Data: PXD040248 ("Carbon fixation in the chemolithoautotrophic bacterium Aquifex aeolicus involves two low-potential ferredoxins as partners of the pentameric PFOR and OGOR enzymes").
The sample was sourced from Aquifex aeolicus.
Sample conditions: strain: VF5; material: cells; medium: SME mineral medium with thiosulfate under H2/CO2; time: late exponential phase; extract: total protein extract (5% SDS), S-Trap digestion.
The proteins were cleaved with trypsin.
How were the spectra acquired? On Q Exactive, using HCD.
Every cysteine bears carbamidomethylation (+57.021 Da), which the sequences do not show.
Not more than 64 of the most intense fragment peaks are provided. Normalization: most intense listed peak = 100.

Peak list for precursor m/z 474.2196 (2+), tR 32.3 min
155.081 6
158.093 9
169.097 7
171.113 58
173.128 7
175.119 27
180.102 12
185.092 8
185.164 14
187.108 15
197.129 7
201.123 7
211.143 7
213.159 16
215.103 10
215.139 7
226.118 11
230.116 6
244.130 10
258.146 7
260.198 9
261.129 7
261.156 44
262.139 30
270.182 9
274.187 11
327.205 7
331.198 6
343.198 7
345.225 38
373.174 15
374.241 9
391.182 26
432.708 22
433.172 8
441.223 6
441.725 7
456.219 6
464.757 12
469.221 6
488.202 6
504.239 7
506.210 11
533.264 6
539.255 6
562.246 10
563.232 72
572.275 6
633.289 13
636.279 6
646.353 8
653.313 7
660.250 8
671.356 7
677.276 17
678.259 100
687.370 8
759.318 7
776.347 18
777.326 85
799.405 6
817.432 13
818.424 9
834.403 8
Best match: GIVDGN(deam)EDK (prob. 0.99)
PTMs: deamidation on N6 | Matched intensity: 50% | Cleavages seen: 6 of 8 | Source protein: Porin (aq_1862, O67714) | Location: 51-59 | Taxon: Aquifex aeolicus
Ions assigned: {"678.259": "y6", "777.326": "y7", "563.232": "y5", "171.113": "b2", "262.139": "y2", "391.182": "y3", "213.159": "int(IV)", "373.174": "y3-H2O", "187.108": "int(VD-CO)", "185.164": "int(IV-CO)", "506.210": "y4", "244.130": "y2-H2O", "215.103": "int(VD)", "270.182": "b3", "660.250": "y6-H2O", "759.318": "y7-H2O", "488.202": "y4-H2O"}